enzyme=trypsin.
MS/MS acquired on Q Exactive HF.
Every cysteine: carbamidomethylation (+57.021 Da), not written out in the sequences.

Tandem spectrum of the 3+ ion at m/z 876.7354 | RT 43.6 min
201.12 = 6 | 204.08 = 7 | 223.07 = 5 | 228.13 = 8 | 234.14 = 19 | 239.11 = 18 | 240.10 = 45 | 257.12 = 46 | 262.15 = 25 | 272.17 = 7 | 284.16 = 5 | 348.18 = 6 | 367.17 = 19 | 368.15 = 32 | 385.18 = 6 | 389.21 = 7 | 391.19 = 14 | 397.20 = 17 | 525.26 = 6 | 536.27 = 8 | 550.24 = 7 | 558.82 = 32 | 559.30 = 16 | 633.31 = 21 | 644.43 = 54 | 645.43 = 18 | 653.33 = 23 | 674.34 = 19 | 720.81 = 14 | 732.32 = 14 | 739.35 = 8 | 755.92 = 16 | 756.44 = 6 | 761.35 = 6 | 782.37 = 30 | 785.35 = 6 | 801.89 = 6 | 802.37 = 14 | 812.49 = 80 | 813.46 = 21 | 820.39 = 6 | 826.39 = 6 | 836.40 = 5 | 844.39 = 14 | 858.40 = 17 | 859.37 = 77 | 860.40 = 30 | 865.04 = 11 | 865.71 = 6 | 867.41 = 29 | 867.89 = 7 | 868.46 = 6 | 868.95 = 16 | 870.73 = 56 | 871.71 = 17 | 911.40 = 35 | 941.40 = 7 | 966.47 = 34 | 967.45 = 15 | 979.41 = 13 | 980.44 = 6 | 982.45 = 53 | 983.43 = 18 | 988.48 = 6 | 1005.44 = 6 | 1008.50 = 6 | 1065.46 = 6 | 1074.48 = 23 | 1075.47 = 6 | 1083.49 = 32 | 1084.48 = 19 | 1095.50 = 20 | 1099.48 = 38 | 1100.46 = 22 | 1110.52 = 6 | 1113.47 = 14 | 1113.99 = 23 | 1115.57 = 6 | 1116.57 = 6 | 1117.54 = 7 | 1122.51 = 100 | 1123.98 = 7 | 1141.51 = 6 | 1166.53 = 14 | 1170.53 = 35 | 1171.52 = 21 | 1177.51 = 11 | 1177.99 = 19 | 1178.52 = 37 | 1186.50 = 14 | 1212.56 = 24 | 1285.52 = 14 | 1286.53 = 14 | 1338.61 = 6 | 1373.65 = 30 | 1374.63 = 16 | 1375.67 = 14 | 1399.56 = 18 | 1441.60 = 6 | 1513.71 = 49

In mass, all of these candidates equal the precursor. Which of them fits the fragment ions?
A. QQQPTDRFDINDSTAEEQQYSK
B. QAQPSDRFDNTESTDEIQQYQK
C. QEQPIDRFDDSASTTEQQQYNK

QQQPTDRFDINDSTAEEQQYSK, choice A.

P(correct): 99%
Fragment assignments:
- 234.14: y2
- 397.20: y3
- 525.26: y4
- 653.33: y5
- 782.37: y6
- 911.40: y7
- 982.45: y8
- 1083.49: y9
- 1170.53: y10
- 1122.51: y19++
- 257.12: b2
- 385.18: b3
- 1065.46: y18-NH3++
- 1113.99: y19-NH3++
- 1177.51: y20-H2O++
- 239.11: b2-H2O
- 240.10: b2-NH3
- 367.17: b3-H2O
- 368.15: b3-NH3
- 836.40: b7-H2O
- 1099.48: b9-NH3
- 550.24: b9-NH3++
- 1212.56: b10-NH3
- 979.41: b17-H2O++
- 870.73: precursor-H2O+++
- 732.32: internal PTDRFD